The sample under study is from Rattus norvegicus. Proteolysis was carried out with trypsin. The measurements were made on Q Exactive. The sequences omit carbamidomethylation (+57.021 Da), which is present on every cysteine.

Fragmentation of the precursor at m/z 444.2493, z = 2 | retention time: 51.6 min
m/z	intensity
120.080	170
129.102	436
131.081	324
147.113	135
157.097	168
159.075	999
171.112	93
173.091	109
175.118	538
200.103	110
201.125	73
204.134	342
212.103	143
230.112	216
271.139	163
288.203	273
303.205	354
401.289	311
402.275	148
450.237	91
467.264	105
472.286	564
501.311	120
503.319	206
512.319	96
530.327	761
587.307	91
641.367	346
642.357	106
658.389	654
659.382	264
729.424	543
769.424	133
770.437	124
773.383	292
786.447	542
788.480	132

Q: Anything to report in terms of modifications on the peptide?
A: No, none to report.

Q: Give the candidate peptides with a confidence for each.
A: TQQEILR (prob. 0.99)

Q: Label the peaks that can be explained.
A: 175.118 y_1; 212.103 b_2-H2O; 230.112 b_2; 288.203 y_2; 401.289 y_3; 512.319 y_4-H2O; 530.327 y_4; 641.367 y_5-NH3; 658.389 y_5; 769.424 y_6-NH3; 786.447 y_6

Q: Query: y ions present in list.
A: y1, y2, y3, y4, y5 and y6.

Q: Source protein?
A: Lectin, mannose-binding, 1, isoform CRA_a (Lman1, A6IXS2), residues 403 to 409.

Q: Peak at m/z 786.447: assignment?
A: m/z 786.447 is due to y_6, that is, the last 6 residues (QQEILR), charge 1+.